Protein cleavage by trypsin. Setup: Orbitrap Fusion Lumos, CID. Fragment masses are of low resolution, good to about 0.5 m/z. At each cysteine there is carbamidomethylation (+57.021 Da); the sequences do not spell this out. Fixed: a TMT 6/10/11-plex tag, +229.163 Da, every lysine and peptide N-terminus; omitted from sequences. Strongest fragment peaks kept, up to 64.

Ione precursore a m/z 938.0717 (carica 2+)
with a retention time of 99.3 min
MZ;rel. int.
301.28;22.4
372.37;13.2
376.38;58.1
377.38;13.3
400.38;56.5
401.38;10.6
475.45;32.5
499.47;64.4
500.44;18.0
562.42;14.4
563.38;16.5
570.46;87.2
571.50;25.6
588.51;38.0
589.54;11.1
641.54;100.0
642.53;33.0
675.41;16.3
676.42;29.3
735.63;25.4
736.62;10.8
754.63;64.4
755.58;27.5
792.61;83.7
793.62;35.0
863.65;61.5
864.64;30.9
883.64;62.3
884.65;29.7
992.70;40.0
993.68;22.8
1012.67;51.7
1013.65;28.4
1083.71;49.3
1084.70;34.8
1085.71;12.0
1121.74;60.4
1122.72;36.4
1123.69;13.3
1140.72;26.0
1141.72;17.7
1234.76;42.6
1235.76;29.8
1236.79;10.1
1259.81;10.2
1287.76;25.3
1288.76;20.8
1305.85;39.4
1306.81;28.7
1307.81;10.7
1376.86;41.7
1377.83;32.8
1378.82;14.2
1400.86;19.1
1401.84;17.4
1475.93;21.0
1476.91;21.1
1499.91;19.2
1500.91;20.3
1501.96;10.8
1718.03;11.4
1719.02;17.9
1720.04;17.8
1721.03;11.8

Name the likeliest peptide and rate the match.
#1 AVVAALEEAGFLVK - 0.99

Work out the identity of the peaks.
- y1, 376.38
- y2, 475.45
- y3, 588.51
- y4, 735.63
- y5, 792.61
- y6, 863.65
- y7, 992.70
- y8, 1121.74
- y9, 1234.76
- y10, 1305.85
- y11, 1376.86
- y12, 1475.93
- b1, 301.28
- b2, 400.38
- b3, 499.47
- b4, 570.46
- b5, 641.54
- b6, 754.63
- b7, 883.64
- b8, 1012.67
- b9, 1083.71
- b10, 1140.72
- b11, 1287.76
- b12, 1400.86
- b13, 1499.91
- a2, 372.37
- a11, 1259.81
- y1 iso1, 377.38
- b2 iso1, 401.38
- b3 iso1, 500.44
- y3 iso1, 589.54
- b5 iso1, 642.53
- b6 iso1, 755.58
- y5 iso1, 793.62
- y6 iso1, 864.64
- b7 iso1, 884.65
- y7 iso1, 993.68
- b8 iso1, 1013.65
- b9 iso1, 1084.70
- y8 iso1, 1122.72
- b10 iso1, 1141.72
- y9 iso1, 1235.76
- b11 iso1, 1288.76
- y10 iso1, 1306.81
- y11 iso1, 1377.83
- b12 iso1, 1401.84
- y12 iso1, 1476.91
- b13 iso1, 1500.91